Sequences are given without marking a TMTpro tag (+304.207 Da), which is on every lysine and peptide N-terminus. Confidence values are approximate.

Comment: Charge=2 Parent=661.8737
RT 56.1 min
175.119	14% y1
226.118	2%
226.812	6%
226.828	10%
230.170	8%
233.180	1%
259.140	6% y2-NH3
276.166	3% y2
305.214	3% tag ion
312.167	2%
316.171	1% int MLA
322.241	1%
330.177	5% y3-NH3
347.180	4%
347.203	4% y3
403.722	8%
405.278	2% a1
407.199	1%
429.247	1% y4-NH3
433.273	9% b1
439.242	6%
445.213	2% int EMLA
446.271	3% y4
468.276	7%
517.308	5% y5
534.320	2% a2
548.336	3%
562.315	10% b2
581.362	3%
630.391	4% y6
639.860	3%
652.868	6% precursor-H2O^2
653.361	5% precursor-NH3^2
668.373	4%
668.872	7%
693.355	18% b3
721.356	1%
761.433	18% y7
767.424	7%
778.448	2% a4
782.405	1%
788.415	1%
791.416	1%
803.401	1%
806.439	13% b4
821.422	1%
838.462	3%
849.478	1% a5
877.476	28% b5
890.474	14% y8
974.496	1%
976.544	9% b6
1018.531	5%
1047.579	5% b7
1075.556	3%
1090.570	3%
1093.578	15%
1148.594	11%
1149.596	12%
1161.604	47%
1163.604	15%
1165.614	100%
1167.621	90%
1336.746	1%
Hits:
  QEMLAVATR - confident, 99%
PTMs: only the fixed ones | Bond coverage: 8 of 8 | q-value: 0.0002 | Order not fixed by the main ion series: none

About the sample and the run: Proteins were cut into peptides with trypsin. The mass spectrometer used for acquisition was Orbitrap Fusion Lumos.